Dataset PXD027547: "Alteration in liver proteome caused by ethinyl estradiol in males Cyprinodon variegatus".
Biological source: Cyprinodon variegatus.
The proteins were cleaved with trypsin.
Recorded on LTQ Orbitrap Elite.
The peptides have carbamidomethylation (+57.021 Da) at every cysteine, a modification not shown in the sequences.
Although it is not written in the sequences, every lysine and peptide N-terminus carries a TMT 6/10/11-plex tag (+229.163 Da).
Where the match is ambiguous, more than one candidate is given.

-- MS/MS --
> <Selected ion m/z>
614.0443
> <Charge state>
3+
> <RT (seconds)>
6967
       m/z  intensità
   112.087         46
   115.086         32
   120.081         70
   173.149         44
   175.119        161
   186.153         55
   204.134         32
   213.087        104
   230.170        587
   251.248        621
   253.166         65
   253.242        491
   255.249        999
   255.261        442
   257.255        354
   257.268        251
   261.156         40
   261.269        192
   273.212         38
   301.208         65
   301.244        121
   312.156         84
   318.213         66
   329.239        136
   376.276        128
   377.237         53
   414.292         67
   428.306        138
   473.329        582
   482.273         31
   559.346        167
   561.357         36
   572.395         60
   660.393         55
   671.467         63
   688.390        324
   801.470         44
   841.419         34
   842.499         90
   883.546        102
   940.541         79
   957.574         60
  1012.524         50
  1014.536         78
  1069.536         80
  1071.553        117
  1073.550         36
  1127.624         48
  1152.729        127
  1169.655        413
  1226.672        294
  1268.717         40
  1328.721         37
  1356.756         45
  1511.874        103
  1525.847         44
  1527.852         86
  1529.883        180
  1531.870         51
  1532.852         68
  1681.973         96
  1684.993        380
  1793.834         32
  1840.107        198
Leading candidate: VVMELRPDVVPK, very strong
Mods: only the fixed ones
Calculated monoisotopic mass: 1839.1058 Da
Explained intensity: 38%
Bond coverage: 10 of 11
Organism: Cyprinodon variegatus
Neutral mass: 1839.111 Da
Residues the ladder does not order: P7-D8
Fragment ions:
immonium R-17	112.087
whole tag	230.170
a1	301.244
internal PDV	312.156
b1	329.239
y1	376.276
b2	428.306
y2	473.329
internal LRPD	482.273
b3	559.346
y3	572.395
a4	660.393
y4	671.467
b4	688.390
b5	801.470
y6	883.546
b6-17	940.541
b6	957.574
y8	1152.729
b8	1169.655
b9	1268.717
y11	1511.874
precursor	1840.107